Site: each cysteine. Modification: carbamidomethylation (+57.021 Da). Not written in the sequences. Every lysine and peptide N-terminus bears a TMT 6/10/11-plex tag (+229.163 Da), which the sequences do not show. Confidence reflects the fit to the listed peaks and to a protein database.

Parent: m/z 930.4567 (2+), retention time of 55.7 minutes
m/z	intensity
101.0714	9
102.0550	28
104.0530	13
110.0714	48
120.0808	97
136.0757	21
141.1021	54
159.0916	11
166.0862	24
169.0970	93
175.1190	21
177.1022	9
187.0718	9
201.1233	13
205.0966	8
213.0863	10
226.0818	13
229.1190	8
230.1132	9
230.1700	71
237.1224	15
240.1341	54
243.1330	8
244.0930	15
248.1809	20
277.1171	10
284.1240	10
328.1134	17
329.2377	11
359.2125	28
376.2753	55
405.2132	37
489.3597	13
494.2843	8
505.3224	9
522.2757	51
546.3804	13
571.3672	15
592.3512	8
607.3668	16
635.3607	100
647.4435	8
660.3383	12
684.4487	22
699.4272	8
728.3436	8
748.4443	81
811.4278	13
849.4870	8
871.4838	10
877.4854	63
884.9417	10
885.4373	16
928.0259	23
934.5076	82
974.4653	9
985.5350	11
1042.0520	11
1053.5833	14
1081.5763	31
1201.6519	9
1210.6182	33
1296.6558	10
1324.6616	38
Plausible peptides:
1) EYIIEGFENMPAAF [99%]
Intensity explained: 70%; Backbone bonds with an ion: 12 of 13; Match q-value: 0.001; From protein: Prostaglandin reductase 1 (PTGR1, Q14914)
Peak assignments: y1 166.09; y2 237.12; y4 405.21; b1 359.21; b2 522.28; b3 635.36; b4 748.44; b5 877.49; b6 934.51; b7 1081.58; b8 1210.62; b9 1324.66; a2 494.28; a3 607.37; a5 849.49; a7 1053.58; int PA-CO 141.10; int PA 169.10; int GF-CO 177.10; int EG 187.07; int GF 205.10; int EN-H2O 226.08; int PAA 240.13; int IE 243.13; int EN 244.09; int FE 277.12; immonium E 102.06; immonium M 104.05; immonium F 120.08; immonium Y 136.08; intact tag 230.17

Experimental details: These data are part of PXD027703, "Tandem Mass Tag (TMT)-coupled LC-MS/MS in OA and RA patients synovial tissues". The sample is from Homo sapiens. Quantitative proteomics comparing synovial tissue from rheumatoid arthritis and osteoarthritis patients undergoing joint replacement. Patient samples were pooled into three groups per disease, TMT-labelled, combined into one multiplex and fractionated by high pH reversed phase; each run is one fraction of the mixed sample. Sample conditions: run type: fraction series; material: synovial tissue; mixed groups: rheumatoid arthritis pools and osteoarthritis pools; extract: high pH reversed-phase peptide fraction. Protein digestion was performed with trypsin. Instrument = Q Exactive; fragmentation = HCD.